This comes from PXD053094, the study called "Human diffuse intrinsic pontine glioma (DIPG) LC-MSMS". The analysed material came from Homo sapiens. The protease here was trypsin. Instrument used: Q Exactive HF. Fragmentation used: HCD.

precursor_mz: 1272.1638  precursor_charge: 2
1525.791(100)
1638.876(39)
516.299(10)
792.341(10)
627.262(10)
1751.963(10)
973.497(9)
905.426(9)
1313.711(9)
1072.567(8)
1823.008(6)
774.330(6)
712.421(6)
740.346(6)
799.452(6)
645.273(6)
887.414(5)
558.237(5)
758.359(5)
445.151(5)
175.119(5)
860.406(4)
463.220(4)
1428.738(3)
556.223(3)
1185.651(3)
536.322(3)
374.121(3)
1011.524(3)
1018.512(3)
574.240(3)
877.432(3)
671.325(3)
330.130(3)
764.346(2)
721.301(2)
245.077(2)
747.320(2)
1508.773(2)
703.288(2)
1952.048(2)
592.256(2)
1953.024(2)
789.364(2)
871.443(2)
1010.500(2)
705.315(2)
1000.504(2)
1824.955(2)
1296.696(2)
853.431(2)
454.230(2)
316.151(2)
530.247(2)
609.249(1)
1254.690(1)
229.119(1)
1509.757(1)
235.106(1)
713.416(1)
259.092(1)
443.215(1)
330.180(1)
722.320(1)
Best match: FSLDEEAILPDQIVC[Propionamide]SPVPMLR, high, 90%
Modified residues: propionamide on C15 | Formula: C113H183N27O35S2 | Theoretical neutral mass: 2542.2811 Da | Backbone bonds with an ion: 16 of 21 | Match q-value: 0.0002 | From protein: 5'-3' exoribonuclease 2 (XRN2, Q9H0D6) | Location: 722-743 | Precursor neutral mass: 2542.313 Da | Residues whose order the peaks leave open: F1-S2, L3-D4, P17-V18, P19-L21
Peak assignments: y1 at 175.119, y4 at 516.299, y6 at 712.421, y7 at 799.452, y8 at 973.497, y9 at 1072.567, y10 at 1185.651, y11 at 1313.711, y12 at 1428.738, y13 at 1525.791, y14 at 1638.876, y15 at 1751.963, y16 at 1823.008, y17 at 1952.048, b2 at 235.106, b4 at 463.220, b5 at 592.256, b6 at 721.301, b7 at 792.341, b8 at 905.426, b9 at 1018.512, y11-NH3 at 1296.696, y13-NH3 at 1508.773, b3-H2O at 330.180, b6-H2O at 703.288, b7-H2O at 774.330, b8-H2O at 887.414, b9-H2O at 1000.504, a7 at 764.346, a8 at 877.432, internal-LD at 229.119, internal-DE at 245.077, internal-EE at 259.092, internal-SLD at 316.151, internal-EEA at 330.130, internal-DEE at 374.121, internal-EEAI at 443.215, internal-LPDQ at 454.230